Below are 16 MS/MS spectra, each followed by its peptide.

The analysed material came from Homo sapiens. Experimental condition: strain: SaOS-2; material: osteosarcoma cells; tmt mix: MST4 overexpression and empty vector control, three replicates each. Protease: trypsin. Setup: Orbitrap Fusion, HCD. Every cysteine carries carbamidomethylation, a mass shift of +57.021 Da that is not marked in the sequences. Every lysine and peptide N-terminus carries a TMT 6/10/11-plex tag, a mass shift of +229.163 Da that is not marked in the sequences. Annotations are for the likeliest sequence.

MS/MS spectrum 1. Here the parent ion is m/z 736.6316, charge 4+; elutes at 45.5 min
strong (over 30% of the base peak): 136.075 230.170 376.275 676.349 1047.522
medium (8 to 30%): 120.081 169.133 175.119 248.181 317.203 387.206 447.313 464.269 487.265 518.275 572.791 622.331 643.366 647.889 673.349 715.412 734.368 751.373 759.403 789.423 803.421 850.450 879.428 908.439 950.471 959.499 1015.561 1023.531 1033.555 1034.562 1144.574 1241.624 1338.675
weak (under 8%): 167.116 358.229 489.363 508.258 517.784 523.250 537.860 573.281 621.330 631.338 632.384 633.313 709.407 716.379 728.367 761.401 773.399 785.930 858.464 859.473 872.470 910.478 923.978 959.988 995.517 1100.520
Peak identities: 120.081 -> imm F, 175.119 -> y1, 230.170 -> cleaved tag, 317.203 -> b1, 464.269 -> b2, 523.250 -> PPAQE internal, 572.791 -> y10^2, 622.331 -> y5, 676.349 -> b4, 734.368 -> TDCK internal, 751.373 -> y6, 773.399 -> b5, 803.421 -> b10^2, 872.470 -> b6, 879.428 -> y7, 950.471 -> y8, 1047.522 -> y9, 1144.574 -> y10, 1241.624 -> y11, 1338.675 -> y12
Sequences that fit:
1. SFPDPVTDCKPPPPAQEFQTAR, probability 99%
Elemental formula: C126[13C]8H205N31[15N]2O39S; Cleavages seen: 14 of 21; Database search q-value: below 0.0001

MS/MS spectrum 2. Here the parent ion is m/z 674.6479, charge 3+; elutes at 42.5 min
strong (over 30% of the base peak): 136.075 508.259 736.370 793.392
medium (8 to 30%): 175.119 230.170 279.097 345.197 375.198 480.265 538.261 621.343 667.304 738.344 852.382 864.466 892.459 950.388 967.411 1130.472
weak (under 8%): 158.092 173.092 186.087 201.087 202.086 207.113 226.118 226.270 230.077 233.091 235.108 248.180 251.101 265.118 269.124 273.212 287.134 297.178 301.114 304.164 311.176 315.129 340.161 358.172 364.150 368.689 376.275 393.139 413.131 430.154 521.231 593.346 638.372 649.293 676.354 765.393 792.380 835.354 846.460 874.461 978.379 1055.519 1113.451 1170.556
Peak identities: 136.075 -> imm Y, 158.092 -> y1-NH3, 173.092 -> AE-CO internal, 175.119 -> y1, 186.087 -> NA internal, 201.087 -> AE internal, 207.113 -> YA-CO internal, 230.077 -> DN internal, 230.170 -> cleaved tag, 235.108 -> YA internal, 251.101 -> YD-CO internal, 279.097 -> YD internal, 287.134 -> y2-NH3, 301.114 -> DNA internal, 304.164 -> y2, 315.129 -> NAE internal, 345.197 -> b1, 358.172 -> y3-NH3, 364.150 -> AEY internal, 375.198 -> y3, 393.139 -> YDN internal, 430.154 -> DNAE internal, 480.265 -> a2, 508.259 -> b2, 521.231 -> y4-NH3, 538.261 -> y4, 593.346 -> a3, 621.343 -> b3, 649.293 -> y5-H2O, 667.304 -> y5, 736.370 -> b4, 738.344 -> y6, 765.393 -> a5, 793.392 -> b5, 835.354 -> y7-NH3, 852.382 -> y7, 864.466 -> a6, 892.459 -> b6, 950.388 -> y8-NH3, 967.411 -> y8, 1055.519 -> b7, 1113.451 -> y9-NH3, 1130.472 -> y9, 1170.556 -> b8
Sequences that fit:
1. DYIDGVYDNAEYAER, probability 99%
Elemental formula: C86[13C]4H129N20[15N]O32; Cleavages seen: 14 of 14; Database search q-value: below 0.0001

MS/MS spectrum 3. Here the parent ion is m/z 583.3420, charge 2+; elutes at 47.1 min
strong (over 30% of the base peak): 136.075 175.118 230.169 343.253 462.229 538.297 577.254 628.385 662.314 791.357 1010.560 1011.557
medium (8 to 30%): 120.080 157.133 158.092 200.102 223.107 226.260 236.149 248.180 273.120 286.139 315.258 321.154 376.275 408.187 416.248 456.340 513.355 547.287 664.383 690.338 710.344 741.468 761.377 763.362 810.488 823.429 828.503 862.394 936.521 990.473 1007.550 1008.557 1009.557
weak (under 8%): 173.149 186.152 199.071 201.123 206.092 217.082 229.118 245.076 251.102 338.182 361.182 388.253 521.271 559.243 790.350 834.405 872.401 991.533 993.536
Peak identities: 136.075 -> imm Y, 158.092 -> y1-NH3, 175.118 -> y1, 230.169 -> cleaved tag, 286.139 -> LGD internal, 315.258 -> a1, 321.154 -> y2-NH3, 338.182 -> y2, 343.253 -> b1, 408.187 -> y3-NH3, 456.340 -> b2, 513.355 -> b3, 521.271 -> y4-NH3, 538.297 -> y4, 628.385 -> b4, 710.344 -> y6, 741.468 -> b5, 810.488 -> b6-H2O, 823.429 -> y7, 828.503 -> b6
Sequences that fit:
1. ILGDLSYR, probability 99%
Elemental formula: C50[13C]4H89N12[15N]O15; Cleavages seen: 7 of 7; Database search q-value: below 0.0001

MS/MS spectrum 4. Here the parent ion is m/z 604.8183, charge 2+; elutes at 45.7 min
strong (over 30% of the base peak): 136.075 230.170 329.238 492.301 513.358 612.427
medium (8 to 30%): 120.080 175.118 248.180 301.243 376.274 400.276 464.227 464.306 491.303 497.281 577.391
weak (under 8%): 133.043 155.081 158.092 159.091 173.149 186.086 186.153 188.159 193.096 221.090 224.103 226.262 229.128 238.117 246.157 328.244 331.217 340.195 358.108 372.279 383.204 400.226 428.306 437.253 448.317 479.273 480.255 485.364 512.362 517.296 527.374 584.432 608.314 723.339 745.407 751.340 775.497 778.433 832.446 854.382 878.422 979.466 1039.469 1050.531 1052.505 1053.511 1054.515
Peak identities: 158.092 -> y1-NH3, 159.091 -> imm W, 175.118 -> y1, 224.103 -> y4-NH3^2, 229.128 -> y2-NH3, 230.170 -> cleaved tag, 246.157 -> y2, 331.217 -> b1, 464.227 -> y4, 517.296 -> b2, 745.407 -> b4, 832.446 -> b5, 878.422 -> y7
Sequences that fit:
1. TWLDSMAR, probability 90%
Elemental formula: C50[13C]4H86N13[15N]O15S; Cleavages seen: 6 of 7; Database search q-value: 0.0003

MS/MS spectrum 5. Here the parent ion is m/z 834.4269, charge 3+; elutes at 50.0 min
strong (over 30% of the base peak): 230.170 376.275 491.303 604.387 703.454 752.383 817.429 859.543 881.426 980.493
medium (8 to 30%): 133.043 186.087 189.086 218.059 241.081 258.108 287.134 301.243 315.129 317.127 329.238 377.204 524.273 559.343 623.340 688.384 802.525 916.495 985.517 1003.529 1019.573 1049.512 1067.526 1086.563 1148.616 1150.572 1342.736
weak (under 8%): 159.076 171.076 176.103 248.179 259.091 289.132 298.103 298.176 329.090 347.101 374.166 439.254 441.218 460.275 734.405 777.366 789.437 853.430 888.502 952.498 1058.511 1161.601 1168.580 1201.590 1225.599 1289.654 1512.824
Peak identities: 133.043 -> imm C(cam), 159.076 -> TG internal, 171.076 -> ST-H2O internal, 186.087 -> GQ internal, 189.086 -> ST internal, 218.059 -> CG internal, 230.170 -> cleaved tag, 241.081 -> EE-H2O internal, 258.108 -> QE internal, 259.091 -> EE internal, 287.134 -> TGQ internal, 315.129 -> GQE internal, 317.127 -> CGV internal, 329.090 -> ECG-H2O internal, 347.101 -> ECG internal, 374.166 -> STGQ internal, 376.275 -> y1, 377.204 -> b1, 460.275 -> b2-CH4SO, 491.303 -> y2, 524.273 -> b2, 559.343 -> b3-CH4SO, 604.387 -> y3, 623.340 -> b3, 688.384 -> b4-CH4SO, 703.454 -> y4, 752.383 -> b4, 802.525 -> y5, 817.429 -> b5-CH4SO, 853.430 -> a5, 859.543 -> y6, 881.426 -> b5, 916.495 -> b6-CH4SO, 952.498 -> a6, 980.493 -> b6, 1003.529 -> b7-CH4SO, 1019.573 -> y7, 1049.512 -> b7-H2O, 1067.526 -> b7, 1148.616 -> y8, 1150.572 -> b8-H2O, 1161.601 -> b9-CH4SO, 1168.580 -> b8, 1225.599 -> b9, 1289.654 -> b10-CH4SO
Sequences that fit:
1. M[+15.9949]FVEEVSTGQECGVVLDK, probability 99%
Elemental formula: C102[13C]8H179N23[15N]2O36S2; Cleavages seen: 17 of 17; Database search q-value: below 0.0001

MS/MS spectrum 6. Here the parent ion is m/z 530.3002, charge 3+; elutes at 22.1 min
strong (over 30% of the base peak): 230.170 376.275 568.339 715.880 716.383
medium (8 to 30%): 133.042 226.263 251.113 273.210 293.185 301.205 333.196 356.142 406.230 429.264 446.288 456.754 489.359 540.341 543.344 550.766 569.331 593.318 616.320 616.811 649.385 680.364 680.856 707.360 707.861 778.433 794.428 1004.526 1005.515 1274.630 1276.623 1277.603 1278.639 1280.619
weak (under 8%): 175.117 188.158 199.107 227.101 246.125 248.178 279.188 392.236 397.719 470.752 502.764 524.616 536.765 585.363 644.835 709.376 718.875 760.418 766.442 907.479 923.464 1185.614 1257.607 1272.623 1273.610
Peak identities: 133.042 -> imm C(cam), 230.170 -> cleaved tag, 273.210 -> a1, 293.185 -> b3^2, 301.205 -> b1, 333.196 -> b4-NH3^2, 356.142 -> PEE internal, 376.275 -> y1, 397.719 -> b5-NH3^2, 406.230 -> b5^2, 429.264 -> b2, 470.752 -> b6^2, 489.359 -> y2, 502.764 -> y6^2, 524.616 -> precursor-NH3^3, 550.766 -> b7^2, 568.339 -> b3-NH3, 585.363 -> b3, 644.835 -> y8^2, 649.385 -> y3, 760.418 -> y4-H2O, 778.433 -> y4, 794.428 -> b5-NH3, 907.479 -> y5, 923.464 -> b6-NH3, 1004.526 -> y6
Sequences that fit:
1. AQRPEECLK, probability 99%
Elemental formula: C62[13C]8H119N17[15N]2O20S; Cleavages seen: 8 of 8; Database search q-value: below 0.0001

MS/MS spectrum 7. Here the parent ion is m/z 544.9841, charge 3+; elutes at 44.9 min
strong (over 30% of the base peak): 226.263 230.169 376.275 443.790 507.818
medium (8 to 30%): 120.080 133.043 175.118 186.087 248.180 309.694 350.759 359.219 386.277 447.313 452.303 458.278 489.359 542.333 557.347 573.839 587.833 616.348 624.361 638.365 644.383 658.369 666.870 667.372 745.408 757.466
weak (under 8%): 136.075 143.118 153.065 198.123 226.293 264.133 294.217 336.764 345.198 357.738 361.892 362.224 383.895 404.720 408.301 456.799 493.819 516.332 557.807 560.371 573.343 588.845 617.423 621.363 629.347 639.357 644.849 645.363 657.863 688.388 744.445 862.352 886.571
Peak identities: 230.169 -> cleaved tag, 345.198 -> b1, 357.738 -> y4^2, 376.275 -> y1, 458.278 -> b2, 489.359 -> y2, 557.347 -> b3, 617.423 -> y3, 688.388 -> b4, 745.408 -> b5
Sequences that fit:
1. DLVMGSSPQLK, probability 90%
Elemental formula: C66[13C]8H127N15[15N]2O21S; Cleavages seen: 9 of 10; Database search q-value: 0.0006

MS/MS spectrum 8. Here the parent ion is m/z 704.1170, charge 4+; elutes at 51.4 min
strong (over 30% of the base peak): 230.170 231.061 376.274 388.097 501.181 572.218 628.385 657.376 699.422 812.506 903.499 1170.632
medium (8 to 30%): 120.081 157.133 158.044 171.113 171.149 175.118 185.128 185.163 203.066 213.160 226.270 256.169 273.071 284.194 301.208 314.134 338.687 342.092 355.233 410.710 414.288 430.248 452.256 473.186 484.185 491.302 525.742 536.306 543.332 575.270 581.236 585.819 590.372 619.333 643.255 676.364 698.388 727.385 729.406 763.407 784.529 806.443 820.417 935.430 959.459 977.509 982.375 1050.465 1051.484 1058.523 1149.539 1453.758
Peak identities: 230.170 -> cleaved tag, 301.208 -> b1, 314.134 -> PTD internal, 376.274 -> y1, 414.288 -> b2, 452.256 -> y6^2, 484.185 -> PPCE internal, 491.302 -> y2, 581.236 -> PPPCE internal, 590.372 -> y3, 628.385 -> b4, 699.422 -> b5, 806.443 -> y5, 812.506 -> b6, 903.499 -> y6
Sequences that fit:
1. AIVDALPPPCESACTVPTDVDK, probability 90%
Elemental formula: C116[13C]8H203N27[15N]2O40S2; Cleavages seen: 10 of 21; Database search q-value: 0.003

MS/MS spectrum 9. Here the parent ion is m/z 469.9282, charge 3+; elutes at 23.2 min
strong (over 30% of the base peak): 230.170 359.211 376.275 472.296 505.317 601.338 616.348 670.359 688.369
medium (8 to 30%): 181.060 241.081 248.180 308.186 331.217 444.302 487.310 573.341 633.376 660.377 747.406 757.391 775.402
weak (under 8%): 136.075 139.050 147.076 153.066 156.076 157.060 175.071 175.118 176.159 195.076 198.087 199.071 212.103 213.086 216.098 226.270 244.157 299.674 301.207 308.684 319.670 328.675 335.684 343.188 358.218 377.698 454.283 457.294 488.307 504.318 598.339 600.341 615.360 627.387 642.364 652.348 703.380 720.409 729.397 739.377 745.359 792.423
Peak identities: 147.076 -> SS-CO internal, 157.060 -> SS-H2O internal, 175.071 -> SS internal, 198.087 -> SQ-H2O internal, 216.098 -> SQ internal, 230.170 -> cleaved tag, 244.157 -> y2-H2O^2, 308.186 -> y3-H2O^2, 331.217 -> a1, 359.211 -> b1, 376.275 -> y1, 444.302 -> a2, 454.283 -> b2-H2O, 472.296 -> b2, 487.310 -> y2-H2O, 505.317 -> y2, 573.341 -> a3, 601.338 -> b3, 615.360 -> y3-H2O, 616.348 -> y3-NH3, 633.376 -> y3, 660.377 -> a4, 670.359 -> b4-H2O, 688.369 -> b4, 703.380 -> y4-NH3, 720.409 -> y4, 747.406 -> a5, 757.391 -> b5-H2O, 775.402 -> b5
Sequences that fit:
1. ELESSQEK, probability 99%
Elemental formula: C54[13C]8H104N12[15N]2O22; Cleavages seen: 7 of 7; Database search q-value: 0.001

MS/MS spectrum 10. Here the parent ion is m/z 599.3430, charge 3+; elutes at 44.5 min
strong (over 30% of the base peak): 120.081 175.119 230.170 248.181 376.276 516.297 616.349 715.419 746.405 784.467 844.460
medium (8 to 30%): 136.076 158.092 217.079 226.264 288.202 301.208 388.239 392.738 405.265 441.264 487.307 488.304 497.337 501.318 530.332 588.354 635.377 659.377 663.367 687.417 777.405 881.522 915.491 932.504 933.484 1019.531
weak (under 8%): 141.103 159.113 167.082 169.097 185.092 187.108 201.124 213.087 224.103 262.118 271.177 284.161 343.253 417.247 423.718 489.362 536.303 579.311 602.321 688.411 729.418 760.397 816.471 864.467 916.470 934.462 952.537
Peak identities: 158.092 -> y1-NH3, 175.119 -> y1, 230.170 -> cleaved tag, 284.161 -> PSV internal, 301.208 -> b1, 388.239 -> b2, 392.738 -> y7^2, 441.264 -> y8^2, 487.307 -> b3, 501.318 -> y4, 588.354 -> a4, 616.349 -> b4, 687.417 -> y6, 715.419 -> b5, 784.467 -> y7, 816.471 -> a6, 844.460 -> b6, 881.522 -> y8, 915.491 -> b7
Sequences that fit:
1. ASVEVEAPPSVVLNR, probability 95%
Elemental formula: C76[13C]4H135N20[15N]O25; Cleavages seen: 11 of 14; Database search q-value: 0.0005

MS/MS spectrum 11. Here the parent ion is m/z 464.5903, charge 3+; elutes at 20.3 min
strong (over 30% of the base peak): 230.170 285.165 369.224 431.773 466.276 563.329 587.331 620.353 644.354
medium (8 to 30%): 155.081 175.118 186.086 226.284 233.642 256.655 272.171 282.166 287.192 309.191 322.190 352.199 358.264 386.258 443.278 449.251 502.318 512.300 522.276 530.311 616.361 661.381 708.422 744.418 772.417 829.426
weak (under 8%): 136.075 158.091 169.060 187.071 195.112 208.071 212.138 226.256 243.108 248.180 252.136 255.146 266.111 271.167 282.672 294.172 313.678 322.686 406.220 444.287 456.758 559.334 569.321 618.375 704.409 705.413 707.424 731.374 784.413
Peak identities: 155.081 -> GP internal, 158.091 -> y1-NH3, 175.118 -> y1, 186.086 -> GQ internal, 195.112 -> PP internal, 230.170 -> cleaved tag, 233.642 -> y4^2, 243.108 -> GGQ internal, 255.146 -> y2-NH3, 272.171 -> y2, 282.166 -> y5^2, 287.192 -> b1, 352.199 -> y3-NH3, 358.264 -> a2, 369.224 -> y3, 386.258 -> b2, 443.278 -> b3, 449.251 -> y4-NH3, 466.276 -> y4, 502.318 -> a4, 512.300 -> b4-H2O, 530.311 -> b4, 559.334 -> a5, 563.329 -> y5, 569.321 -> b5-H2O, 587.331 -> b5, 616.361 -> a6, 620.353 -> y6, 644.354 -> b6, 731.374 -> y7-NH3, 744.418 -> a7, 772.417 -> b7, 829.426 -> b8
Sequences that fit:
1. GVGSGGQGPPPPR, probability 99%
Elemental formula: C57[13C]4H99N18[15N]O18; Cleavages seen: 12 of 12; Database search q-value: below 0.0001

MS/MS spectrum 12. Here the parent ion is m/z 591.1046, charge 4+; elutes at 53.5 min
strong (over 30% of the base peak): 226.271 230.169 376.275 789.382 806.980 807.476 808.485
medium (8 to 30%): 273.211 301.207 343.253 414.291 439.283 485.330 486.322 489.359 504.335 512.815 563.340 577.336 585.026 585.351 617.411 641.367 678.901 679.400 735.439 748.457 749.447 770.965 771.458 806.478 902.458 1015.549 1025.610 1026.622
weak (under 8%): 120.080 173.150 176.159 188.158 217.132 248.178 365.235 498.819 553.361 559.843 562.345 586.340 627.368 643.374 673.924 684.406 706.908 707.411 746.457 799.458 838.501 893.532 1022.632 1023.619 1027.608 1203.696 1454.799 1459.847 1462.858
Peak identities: 120.080 -> imm F, 230.169 -> cleaved tag, 376.275 -> y1, 486.322 -> y2-H2O, 504.335 -> y2, 553.361 -> y5^2, 673.924 -> y7^2, 748.457 -> y4, 789.382 -> b5, 807.476 -> b10^2, 893.532 -> y11-NH3^2, 902.458 -> b6, 1015.549 -> b7
Sequences that fit:
1. TVEDDLLLQKPFQK, probability 99%
Elemental formula: C100[13C]12H184N21[15N]3O30; Cleavages seen: 7 of 13; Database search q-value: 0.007

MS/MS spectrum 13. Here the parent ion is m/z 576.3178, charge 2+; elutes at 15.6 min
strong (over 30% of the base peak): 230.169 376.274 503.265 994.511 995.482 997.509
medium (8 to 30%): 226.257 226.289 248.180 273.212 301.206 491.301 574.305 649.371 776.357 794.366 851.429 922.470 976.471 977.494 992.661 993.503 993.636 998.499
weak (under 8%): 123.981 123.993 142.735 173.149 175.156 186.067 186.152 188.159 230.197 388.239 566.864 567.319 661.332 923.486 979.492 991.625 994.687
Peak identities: 230.169 -> cleaved tag, 273.212 -> a1, 301.206 -> b1, 376.274 -> y1, 388.239 -> b2, 491.301 -> y2, 503.265 -> b3, 567.319 -> precursor-H2O^2, 574.305 -> b4, 649.371 -> y4, 661.332 -> b5, 776.357 -> b6, 851.429 -> y6
Sequences that fit:
1. ASDASDK, probability 99%
Elemental formula: C42[13C]8H84N10[15N]2O18; Cleavages seen: 6 of 6; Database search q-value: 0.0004

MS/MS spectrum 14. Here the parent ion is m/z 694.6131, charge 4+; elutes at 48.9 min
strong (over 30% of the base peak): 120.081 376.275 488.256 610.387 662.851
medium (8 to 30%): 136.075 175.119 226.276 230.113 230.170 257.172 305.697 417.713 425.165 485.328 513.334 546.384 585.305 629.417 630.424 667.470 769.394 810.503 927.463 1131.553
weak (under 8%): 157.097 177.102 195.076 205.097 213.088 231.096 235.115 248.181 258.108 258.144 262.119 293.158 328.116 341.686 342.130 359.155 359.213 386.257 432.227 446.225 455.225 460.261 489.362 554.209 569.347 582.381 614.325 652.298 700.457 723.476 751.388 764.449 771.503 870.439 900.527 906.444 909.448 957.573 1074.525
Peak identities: 120.081 -> imm F, 157.097 -> GV internal, 177.102 -> GF-CO internal, 205.097 -> GF internal, 213.088 -> ET-H2O internal, 230.113 -> TQ internal, 230.170 -> cleaved tag, 231.096 -> ET internal, 257.172 -> y2^2, 258.108 -> QE internal, 258.144 -> GVT internal, 262.119 -> GFG internal, 305.697 -> y3^2, 359.155 -> TQE internal, 359.213 -> b1, 376.275 -> y1, 460.261 -> a2, 488.256 -> b2, 513.334 -> y2, 585.305 -> b3, 610.387 -> y3, 723.476 -> y4, 751.388 -> b5-H2O, 769.394 -> b5, 810.503 -> y5, 870.439 -> b6, 909.448 -> b7-H2O, 927.463 -> b7, 957.573 -> y6, 1074.525 -> b8, 1131.553 -> b9
Sequences that fit:
1. EEPPSTGFGVTQETEFSIPHK, probability 99%
Elemental formula: C119[13C]8H193N27[15N]2O40; Cleavages seen: 14 of 20; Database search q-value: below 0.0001

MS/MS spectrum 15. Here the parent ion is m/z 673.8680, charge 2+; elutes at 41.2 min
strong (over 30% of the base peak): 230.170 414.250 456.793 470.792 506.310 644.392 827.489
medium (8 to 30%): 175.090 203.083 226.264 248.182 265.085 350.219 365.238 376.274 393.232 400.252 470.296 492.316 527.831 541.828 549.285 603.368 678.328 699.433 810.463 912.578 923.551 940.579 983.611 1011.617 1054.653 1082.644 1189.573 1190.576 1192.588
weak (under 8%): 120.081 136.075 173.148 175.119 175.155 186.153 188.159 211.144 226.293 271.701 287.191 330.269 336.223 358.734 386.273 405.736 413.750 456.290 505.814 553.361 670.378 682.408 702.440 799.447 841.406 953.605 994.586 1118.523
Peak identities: 230.170 -> cleaved tag, 265.085 -> y2, 386.273 -> b1, 405.736 -> b5-NH3^2, 414.250 -> b5^2, 470.792 -> b6^2, 506.310 -> b7^2, 541.828 -> b8^2, 553.361 -> b3-NH3, 682.408 -> b4-NH3, 699.433 -> b4, 810.463 -> b5-NH3, 827.489 -> b5, 912.578 -> a6, 923.551 -> b6-NH3, 940.579 -> b6, 994.586 -> b7-NH3, 1011.617 -> b7, 1054.653 -> a8, 1082.644 -> b8
Sequences that fit:
1. RAIEQLAAMD, probability 98%
Elemental formula: C54[13C]4H100N15[15N]O18S; Cleavages seen: 6 of 9; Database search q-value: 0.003

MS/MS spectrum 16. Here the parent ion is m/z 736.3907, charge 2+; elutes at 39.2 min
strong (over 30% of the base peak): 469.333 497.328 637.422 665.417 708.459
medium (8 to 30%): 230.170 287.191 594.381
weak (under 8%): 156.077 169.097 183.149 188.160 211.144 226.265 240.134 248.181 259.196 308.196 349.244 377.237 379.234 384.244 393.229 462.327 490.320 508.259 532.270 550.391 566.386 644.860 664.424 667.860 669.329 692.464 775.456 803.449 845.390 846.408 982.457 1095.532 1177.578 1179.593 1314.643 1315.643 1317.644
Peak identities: 156.077 -> y1, 230.170 -> cleaved tag, 349.244 -> a1, 377.237 -> b1, 462.327 -> a2, 490.320 -> b2, 669.329 -> y5, 775.456 -> a5, 803.449 -> b5, 982.457 -> y8, 1095.532 -> y9
Sequences that fit:
1. FLPSELRDEH, probability 90%
Elemental formula: C63[13C]4H103N16[15N]O20; Cleavages seen: 4 of 9; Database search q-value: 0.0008